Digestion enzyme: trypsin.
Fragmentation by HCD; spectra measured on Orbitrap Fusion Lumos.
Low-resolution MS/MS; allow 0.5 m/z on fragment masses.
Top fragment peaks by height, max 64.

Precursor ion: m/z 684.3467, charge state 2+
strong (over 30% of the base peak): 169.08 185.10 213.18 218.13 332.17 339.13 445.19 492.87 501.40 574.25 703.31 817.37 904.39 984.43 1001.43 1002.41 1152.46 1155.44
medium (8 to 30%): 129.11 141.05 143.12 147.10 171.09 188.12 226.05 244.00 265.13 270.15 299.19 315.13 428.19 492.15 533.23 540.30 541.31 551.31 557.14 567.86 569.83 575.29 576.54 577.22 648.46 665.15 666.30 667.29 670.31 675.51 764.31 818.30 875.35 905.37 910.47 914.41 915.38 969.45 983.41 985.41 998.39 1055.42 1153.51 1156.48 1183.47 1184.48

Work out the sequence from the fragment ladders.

The precursor, m/z 684.3467 with charge state 2+, has neutral mass 1366.679 Da.

y series read C-terminus first; origin at water plus a proton (19.018):
y1 147.10: +128.08 = K/Q
y2 218.13: +71.03 = A
y3 332.17: +114.04 = N
y4 445.19: +113.02 = L/I
y5 574.25: +129.06 = E
y6 703.31: +129.06 = E
y7 817.37: +114.06 = N
y8 904.39: +87.02 = S
y9 1001.43: +97.04 = P
y11 1155.44: +154.01 = maybe G + P; order not shown
Step from the last y ion to MH+: 212.25 = maybe D + P, or L/I + V; order not shown

b ladder, starting at 1.007 for a proton, read from the N-terminus:
b2 213.18: +212.17 = maybe D + P, or L/I + V; order not shown
b3 270.15: +56.97 = G
b? 551.31: +281.16 = an open gap
b? 665.15: +113.84 = N

The complement of y 1001.43 lies 97.11 from b 270.15: tentatively P

Putting the steps together: <212.17>G<97.11>PSNEELNA(K/Q). This is not a full sequence. Leu and Ile weigh the same, so both are written L.

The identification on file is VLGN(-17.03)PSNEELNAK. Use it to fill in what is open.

212.17: VL, 212.152 by calculation
97.11: N(-17.03), 97.016 by calculation
Calculated mass 1366.673 Da; observed 1366.679 Da.

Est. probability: 90%
Labelled peaks:
- y1-H2O, 129.11
- y1, 147.10
- a2, 185.10
- b2, 213.18
- y2, 218.13
- b3, 270.15
- y3-NH3, 315.13
- y3, 332.17
- a4, 339.13
- y4-NH3, 428.19
- y4, 445.19
- y9 2+, 501.40
- b6-H2O, 533.23
- b6, 551.31
- y5, 574.25
- y5 M+1, 575.29
- b7, 665.15
- precursor-H2O 2+, 675.51
- y6, 703.31
- y7, 817.37
- y7 M+1, 818.30
- y8, 904.39
- y9-H2O, 983.41
- y9-NH3, 984.43
- y9-NH3 M+1, 985.41
- y9, 1001.43
- y9 M+1, 1002.41
- y11, 1155.44
- y11 M+1, 1156.48